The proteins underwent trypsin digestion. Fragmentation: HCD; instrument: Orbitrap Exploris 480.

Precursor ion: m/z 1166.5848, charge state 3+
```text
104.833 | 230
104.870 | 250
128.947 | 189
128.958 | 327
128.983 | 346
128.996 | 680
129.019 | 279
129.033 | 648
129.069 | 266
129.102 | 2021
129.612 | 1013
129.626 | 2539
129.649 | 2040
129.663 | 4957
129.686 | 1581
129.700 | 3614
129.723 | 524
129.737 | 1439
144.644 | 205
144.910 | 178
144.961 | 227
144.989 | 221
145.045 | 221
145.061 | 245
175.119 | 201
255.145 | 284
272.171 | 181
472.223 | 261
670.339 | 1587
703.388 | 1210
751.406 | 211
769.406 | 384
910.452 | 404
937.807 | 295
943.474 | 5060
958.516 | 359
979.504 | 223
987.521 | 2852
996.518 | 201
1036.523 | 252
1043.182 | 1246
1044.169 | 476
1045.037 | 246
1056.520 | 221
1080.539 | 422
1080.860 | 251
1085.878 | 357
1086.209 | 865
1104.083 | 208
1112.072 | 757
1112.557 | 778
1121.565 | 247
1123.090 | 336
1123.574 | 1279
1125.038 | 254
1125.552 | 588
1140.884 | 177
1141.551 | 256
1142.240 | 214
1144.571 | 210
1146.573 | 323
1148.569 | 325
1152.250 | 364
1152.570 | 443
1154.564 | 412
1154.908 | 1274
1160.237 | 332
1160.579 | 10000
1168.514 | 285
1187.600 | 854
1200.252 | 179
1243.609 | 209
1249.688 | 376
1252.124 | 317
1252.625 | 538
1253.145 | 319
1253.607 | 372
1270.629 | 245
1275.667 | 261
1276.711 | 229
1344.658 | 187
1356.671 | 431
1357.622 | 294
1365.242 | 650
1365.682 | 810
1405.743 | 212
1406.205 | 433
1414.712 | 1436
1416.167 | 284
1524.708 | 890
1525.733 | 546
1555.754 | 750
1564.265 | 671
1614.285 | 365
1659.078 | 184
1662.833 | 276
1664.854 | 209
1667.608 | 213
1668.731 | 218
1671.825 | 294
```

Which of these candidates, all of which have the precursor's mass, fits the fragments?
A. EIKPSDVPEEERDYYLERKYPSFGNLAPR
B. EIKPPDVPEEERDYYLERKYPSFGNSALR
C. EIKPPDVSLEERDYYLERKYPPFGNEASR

EIKPSDVPEEERDYYLERKYPSFGNLAPR, candidate A.

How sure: 0.99
Explained peaks: 175.119 (y1) | 255.145 (y2-NH3) | 272.171 (y2) | 670.339 (b6) | 703.388 (y12++) | 751.406 (b7-H2O) | 769.406 (b7) | 958.516 (y9) | 987.521 (y16++) | 1036.523 (y17-NH3++) | 1043.182 (y26+++) | 1045.037 (y17++) | 1085.878 (y27+++) | 1086.209 (y27+++ isotope) | 1121.565 (y10) | 1123.090 (y18++) | 1123.574 (y28+++) | 1125.038 (b18++) | 1160.579 (parent-H2O+++) | 1187.600 (y19++) | 1243.609 (y20-NH3++) | 1249.688 (y11) | 1252.124 (y20++) | 1252.625 (y20++ isotope) | 1253.607 (b11) | 1270.629 (b20++) | 1356.671 (y22-NH3++) | 1405.743 (y12) | 1406.205 (y23-NH3++) | 1414.712 (y23++) | 1524.708 (b13) | 1555.754 (y26-NH3++) | 1564.265 (y26++)